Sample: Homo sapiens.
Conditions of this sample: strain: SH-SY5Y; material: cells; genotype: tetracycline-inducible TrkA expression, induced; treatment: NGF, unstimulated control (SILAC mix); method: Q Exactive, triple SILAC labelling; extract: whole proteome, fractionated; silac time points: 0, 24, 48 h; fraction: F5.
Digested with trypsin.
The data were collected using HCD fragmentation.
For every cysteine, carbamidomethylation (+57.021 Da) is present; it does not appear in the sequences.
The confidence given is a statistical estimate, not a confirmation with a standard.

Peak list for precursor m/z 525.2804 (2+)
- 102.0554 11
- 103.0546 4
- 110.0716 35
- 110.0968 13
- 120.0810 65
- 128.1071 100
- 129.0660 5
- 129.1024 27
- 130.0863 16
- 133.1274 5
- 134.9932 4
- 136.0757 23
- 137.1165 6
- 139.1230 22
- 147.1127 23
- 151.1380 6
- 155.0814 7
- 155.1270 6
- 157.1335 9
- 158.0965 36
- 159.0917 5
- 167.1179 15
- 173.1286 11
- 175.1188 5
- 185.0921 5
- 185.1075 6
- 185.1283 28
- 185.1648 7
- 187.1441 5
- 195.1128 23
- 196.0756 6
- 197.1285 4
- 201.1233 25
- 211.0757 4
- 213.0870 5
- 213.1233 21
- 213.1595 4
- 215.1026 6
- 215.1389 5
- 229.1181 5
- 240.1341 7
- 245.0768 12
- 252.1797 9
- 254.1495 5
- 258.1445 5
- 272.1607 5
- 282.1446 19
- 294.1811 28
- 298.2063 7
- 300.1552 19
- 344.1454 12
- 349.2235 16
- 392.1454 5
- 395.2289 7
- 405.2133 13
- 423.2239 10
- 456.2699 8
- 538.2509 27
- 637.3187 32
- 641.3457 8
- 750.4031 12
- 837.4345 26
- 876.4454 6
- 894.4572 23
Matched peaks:
* 147.11 = y1 +K
* 294.18 = y2 +F
* 423.22 = y3 +E
* 538.25 = y4 +D
* 637.32 = y5 +V
* 750.40 = y6 +L
* 837.43 = y7 +S
* 894.46 = y8 +G
* 213.12 = b2 +[Acetyl]-LG
* 300.16 = b3 +S
* 129.10 = y1-H2O
* 130.09 = y1-NH3
* 405.21 = y3-H2O
* 876.45 = y8-H2O
* 195.11 = b2-H2O
* 282.14 = b3-H2O
* 395.23 = b4-H2O
* 128.11 = a1
* 185.13 = a2
* 272.16 = a3
* 173.13 = int. SL-CO
* 185.16 = int. LV-CO
* 201.12 = int. SL
* 213.16 = int. LV
* 215.10 = int. VD
* 240.13 = int. GSL-H2O
* 245.08 = int. DE
* 258.14 = int. GSL
* 344.15 = int. VDE
* 392.15 = int. DEF
* 102.06 = Imm-E
* 120.08 = Imm-F
Candidate: [Acetyl]-LGSLVDEFK
Estimated probability: 99%
Competing matches: none
PTMs: acetylation on the N-terminus; Chemical formula: C48H76N10O16; Matched intensity: 68%; Bonds covered: 8 of 8; Organism: Homo sapiens